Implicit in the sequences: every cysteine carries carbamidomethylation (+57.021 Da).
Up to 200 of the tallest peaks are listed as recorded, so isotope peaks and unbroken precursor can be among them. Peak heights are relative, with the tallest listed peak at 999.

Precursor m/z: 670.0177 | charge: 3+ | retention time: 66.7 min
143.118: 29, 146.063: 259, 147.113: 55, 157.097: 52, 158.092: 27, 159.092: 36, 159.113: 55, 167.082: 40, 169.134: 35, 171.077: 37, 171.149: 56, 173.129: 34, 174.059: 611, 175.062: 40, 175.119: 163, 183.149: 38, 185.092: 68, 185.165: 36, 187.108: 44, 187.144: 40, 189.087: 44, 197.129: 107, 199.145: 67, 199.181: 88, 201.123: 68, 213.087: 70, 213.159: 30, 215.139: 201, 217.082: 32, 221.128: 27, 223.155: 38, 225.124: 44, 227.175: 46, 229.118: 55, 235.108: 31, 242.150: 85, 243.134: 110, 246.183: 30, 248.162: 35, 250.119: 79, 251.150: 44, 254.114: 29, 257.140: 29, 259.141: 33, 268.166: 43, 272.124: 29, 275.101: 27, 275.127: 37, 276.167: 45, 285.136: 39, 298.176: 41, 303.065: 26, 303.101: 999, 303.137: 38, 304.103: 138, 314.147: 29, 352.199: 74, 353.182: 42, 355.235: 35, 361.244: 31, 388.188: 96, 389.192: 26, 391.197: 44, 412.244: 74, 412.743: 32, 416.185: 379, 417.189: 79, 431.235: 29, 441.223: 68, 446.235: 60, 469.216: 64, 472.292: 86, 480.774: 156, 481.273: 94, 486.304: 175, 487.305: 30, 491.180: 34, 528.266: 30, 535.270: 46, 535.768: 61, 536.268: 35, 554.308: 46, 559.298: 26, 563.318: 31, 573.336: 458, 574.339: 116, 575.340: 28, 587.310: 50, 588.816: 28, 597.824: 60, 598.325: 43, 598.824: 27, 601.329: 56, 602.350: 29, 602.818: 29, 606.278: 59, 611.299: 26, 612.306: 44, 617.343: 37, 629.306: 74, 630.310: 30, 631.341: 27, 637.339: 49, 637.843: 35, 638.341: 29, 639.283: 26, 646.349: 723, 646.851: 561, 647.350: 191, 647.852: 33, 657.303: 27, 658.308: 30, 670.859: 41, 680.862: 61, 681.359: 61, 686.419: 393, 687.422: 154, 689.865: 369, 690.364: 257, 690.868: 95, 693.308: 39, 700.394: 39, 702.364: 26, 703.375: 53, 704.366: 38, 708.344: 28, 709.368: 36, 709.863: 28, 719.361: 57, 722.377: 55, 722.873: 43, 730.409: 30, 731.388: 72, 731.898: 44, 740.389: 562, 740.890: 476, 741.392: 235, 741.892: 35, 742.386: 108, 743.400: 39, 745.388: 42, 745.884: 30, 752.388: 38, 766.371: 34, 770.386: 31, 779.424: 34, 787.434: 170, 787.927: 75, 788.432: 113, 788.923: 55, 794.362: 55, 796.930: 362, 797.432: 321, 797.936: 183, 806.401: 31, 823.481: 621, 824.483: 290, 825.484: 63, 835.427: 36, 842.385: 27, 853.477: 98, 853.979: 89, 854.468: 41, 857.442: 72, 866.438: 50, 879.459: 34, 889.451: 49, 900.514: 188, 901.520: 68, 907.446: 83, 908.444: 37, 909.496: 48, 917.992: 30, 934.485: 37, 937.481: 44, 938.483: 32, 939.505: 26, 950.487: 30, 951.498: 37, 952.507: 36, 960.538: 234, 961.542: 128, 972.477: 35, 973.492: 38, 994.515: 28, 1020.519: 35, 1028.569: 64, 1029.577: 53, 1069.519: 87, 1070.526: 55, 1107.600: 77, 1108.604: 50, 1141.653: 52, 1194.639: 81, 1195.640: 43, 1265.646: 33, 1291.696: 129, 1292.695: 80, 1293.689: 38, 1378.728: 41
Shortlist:
1. [Acetyl]-MELLTSPSFHHISPLTR	99%
Modified residues: acetylation on the N-terminus | Calculated mass: 2007.0248 Da | Precursor mass error: +3.2 ppm | Bond coverage: 15 of 16 | Precursor neutral mass: 2007.031 Da | Order not shown by the fragments: P14-L15
Peak assignments: y1 at 175.119; y2 at 276.167; y4 at 486.304; y5 at 573.336; y6 at 686.419; y7 at 823.481; y7++ at 412.244; y8 at 960.538; y8++ at 480.774; y9 at 1107.600; y9++ at 554.308; y10 at 1194.639; y10++ at 597.824; y11 at 1291.696; y11++ at 646.349; y12 at 1378.728; y12++ at 689.865; y13++ at 740.389; y14++ at 796.930; y15++ at 853.477; y16++ at 917.992; b1 at 174.059; b2 at 303.101; b3 at 416.185; y1-NH3 at 158.092; y2-NH3 at 259.141; y10-H2O++ at 588.816; y11-H2O++ at 637.339; y12-H2O++ at 680.862; y12-NH3++ at 681.359; y13-H2O++ at 731.388; b5-H2O at 612.306; a1 at 146.063; a3 at 388.188; int(SP-CO) at 157.097; int(SP-H2O) at 167.082; int(TS-H2O) at 171.077; int(IS-CO) at 173.129; int(SP) at 185.092; int(LT-CO) at 187.144; int(TS) at 189.087; int(LT-H2O) at 197.129; int(LL-CO) at 199.181; int(IS) at 201.123; int(LT) at 215.139; int(HI-CO) at 223.155; int(EL-H2O) at 225.124; int(LL) at 227.175; int(SF) at 235.108; int(EL) at 243.134; int(HI) at 251.150; int(SPS-H2O) at 254.114; int(FH-CO) at 257.140; int(SPS) at 272.124; int(HH) at 275.127; int(FH) at 285.136; int(ISP) at 298.176; int(PSFHH) at 606.278; int(PSFHHI) at 719.361; b1 isotope at 175.062; b2 isotope at 304.103; a3 isotope at 389.192; y7++ isotope at 412.743; b3 isotope at 417.189; y8++ isotope at 481.273; y4 isotope at 487.305; y5 isotope at 574.339; y5 2nd isotope at 575.340; y10++ isotope at 598.325; y10++ 2nd isotope at 598.824; y11-H2O++ isotope at 637.843; y11-H2O++ 2nd isotope at 638.341; y11++ isotope at 646.851; y11++ 2nd isotope at 647.350; y11++ 3rd isotope at 647.852; y6 isotope at 687.422; y12++ isotope at 690.364; y12++ 2nd isotope at 690.868; y13++ isotope at 740.890; y13++ 2nd isotope at 741.392; y13++ 3rd isotope at 741.892; y14++ isotope at 797.432; y14++ 2nd isotope at 797.936; y7 isotope at 824.483; y7 2nd isotope at 825.484; y15++ isotope at 853.979; y8 isotope at 961.542; y9 isotope at 1108.604; y10 isotope at 1195.640; y11 isotope at 1292.695; y11 2nd isotope at 1293.689

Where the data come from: Digestion: trypsin. Fragmented by HCD.